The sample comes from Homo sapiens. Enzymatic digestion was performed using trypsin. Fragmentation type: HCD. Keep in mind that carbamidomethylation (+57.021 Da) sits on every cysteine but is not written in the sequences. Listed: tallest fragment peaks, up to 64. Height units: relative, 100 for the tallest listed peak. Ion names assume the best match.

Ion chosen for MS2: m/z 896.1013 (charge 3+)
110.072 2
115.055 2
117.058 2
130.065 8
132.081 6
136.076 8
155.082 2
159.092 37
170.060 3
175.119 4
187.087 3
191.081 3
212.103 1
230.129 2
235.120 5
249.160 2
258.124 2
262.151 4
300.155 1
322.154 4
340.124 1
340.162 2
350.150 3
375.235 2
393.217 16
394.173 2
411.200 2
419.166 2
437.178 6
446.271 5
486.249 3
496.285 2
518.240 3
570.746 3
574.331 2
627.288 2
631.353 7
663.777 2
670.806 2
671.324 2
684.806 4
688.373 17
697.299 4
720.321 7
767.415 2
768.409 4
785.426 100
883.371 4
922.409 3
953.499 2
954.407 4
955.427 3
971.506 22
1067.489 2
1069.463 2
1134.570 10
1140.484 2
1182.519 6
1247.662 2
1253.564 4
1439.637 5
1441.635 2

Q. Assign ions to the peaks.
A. {"y1": 175.12, "y2": 262.15, "y3": 375.24, "y4": 446.27, "y5": 574.33, "y6": 631.35, "y7": 688.37, "y8": 785.43, "y8 2+": 393.22, "y9": 971.51, "y10": 1134.57, "y11": 1247.66, "b3": 300.16, "b8": 922.41, "b10": 1182.52, "b11 2+": 684.81, "b12": 1439.64, "b12 2+": 720.32, "y8-H2O": 767.42, "y9-H2O": 953.50, "internal PG": 155.08, "internal PGG": 212.10, "internal WA-CO": 230.13, "internal PH": 235.12, "internal WA": 258.12, "internal YW-CO": 322.15, "internal HSD": 340.12, "internal PGGQ": 340.16, "internal YW": 350.15, "internal PGGQA": 411.20, "internal PHSD": 437.18, "internal PYWA": 518.24, "imm H": 110.07, "imm Y": 136.08, "imm W": 159.09}

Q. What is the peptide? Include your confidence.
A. ADLWPHSDPYWAIYWPGGQALSR - 99%

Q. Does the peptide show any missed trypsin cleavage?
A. No missed cleavages.

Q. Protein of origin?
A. Electron transfer flavoprotein beta subunit lysine methyltransferase (ETFBKMT, Q8IXQ9), residues 83 to 105.

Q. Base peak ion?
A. The signal at m/z 785.426 corresponds to y8, namely the last 8 residues (PGGQALSR), charge 1+.